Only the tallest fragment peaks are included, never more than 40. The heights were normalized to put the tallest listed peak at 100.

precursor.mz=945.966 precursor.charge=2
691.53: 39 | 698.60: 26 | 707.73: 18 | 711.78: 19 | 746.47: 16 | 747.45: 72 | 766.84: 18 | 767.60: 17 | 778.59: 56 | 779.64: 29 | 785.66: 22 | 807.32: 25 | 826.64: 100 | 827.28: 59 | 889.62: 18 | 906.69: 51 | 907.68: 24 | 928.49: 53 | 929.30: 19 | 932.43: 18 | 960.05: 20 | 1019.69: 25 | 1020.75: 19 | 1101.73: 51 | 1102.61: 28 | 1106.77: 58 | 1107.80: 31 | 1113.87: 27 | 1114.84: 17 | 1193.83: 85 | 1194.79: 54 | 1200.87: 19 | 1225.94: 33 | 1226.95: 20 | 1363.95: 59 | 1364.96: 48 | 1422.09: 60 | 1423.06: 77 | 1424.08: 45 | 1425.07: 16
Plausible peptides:
1) GLEEVGLSSLQSGMDNVR (prob. 0.90)
Formula: C77H131N23O30S
Matched intensity: 47%
Cleavages seen: 7 of 17
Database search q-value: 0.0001
Annotated peaks:
| m/z | ion |
|---|---|
| 691.53 | y6+ |
| 698.60 | b7+ |
| 778.59 | y7+ |
| 779.64 | y7+ 13C |
| 785.66 | b8+ |
| 889.62 | y8-NH3+ |
| 906.69 | y8+ |
| 907.68 | y8+ 13C |
| 1019.69 | y9+ |
| 1020.75 | y9+ 13C |
| 1106.77 | y10+ |
| 1107.80 | y10+ 13C |
| 1113.87 | b11+ |
| 1114.84 | b11+ 13C |
| 1193.83 | y11+ |
| 1194.79 | y11+ 13C |
| 1200.87 | b12+ |
| 1363.95 | y13+ |
| 1364.96 | y13+ 13C |

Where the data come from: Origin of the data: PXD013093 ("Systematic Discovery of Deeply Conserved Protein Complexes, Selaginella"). Source species: Selaginella moellendorffii. Peptides were generated by digestion with trypsin. Mass spectrometer: Orbitrap Fusion Lumos. MS2 resolution: low (0.5 m/z tolerance).